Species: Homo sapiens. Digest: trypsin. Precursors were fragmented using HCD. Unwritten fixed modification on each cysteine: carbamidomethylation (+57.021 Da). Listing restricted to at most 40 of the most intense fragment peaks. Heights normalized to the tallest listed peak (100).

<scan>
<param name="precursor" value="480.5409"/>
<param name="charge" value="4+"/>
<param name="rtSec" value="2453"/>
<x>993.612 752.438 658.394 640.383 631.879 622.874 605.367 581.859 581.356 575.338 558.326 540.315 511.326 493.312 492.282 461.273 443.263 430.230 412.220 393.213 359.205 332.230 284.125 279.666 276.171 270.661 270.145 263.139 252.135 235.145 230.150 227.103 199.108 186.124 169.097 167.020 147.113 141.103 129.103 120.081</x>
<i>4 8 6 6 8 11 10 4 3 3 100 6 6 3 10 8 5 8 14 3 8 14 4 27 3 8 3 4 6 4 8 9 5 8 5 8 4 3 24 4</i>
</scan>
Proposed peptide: TKYVIFKIPATVPEGKK
P(correct): 99%
Formula: C92H151N21O23; Theoretical neutral mass: 1918.1292 Da; Precursor mass error: +2.8 ppm; Matched intensity: 89%; Cleavages seen: 12 of 16; Protein: Beta,beta-carotene 15,15'-dioxygenase (BCO1, Q9HAY6); Observed mass: 1918.134 Da
Peak labels: imm. F = 120.081, y1-H2O = 129.103, internal PA-CO = 141.103, y1 = 147.113, internal PA = 169.097, internal GK = 186.124, internal PE-CO = 199.108, internal PE = 227.103, b2 = 230.150, internal YV-CO = 235.145, internal PAT-H2O = 252.135, internal YV = 263.139, internal PAT = 270.145, y5-H2O++ = 270.661, internal FK = 276.171, y5++ = 279.666, internal PEG = 284.125, y3 = 332.230, b3 = 393.213, internal PEGK = 412.220, y4-H2O = 443.263, y4 = 461.273, b4 = 492.282, y5-H2O = 540.315, y5 = 558.326, b10++ = 581.356, b10++ 13C = 581.859, b5 = 605.367, b11-H2O++ = 622.874, b11++ = 631.879, precursor+++ = 640.383, b6 = 752.438, b8 = 993.612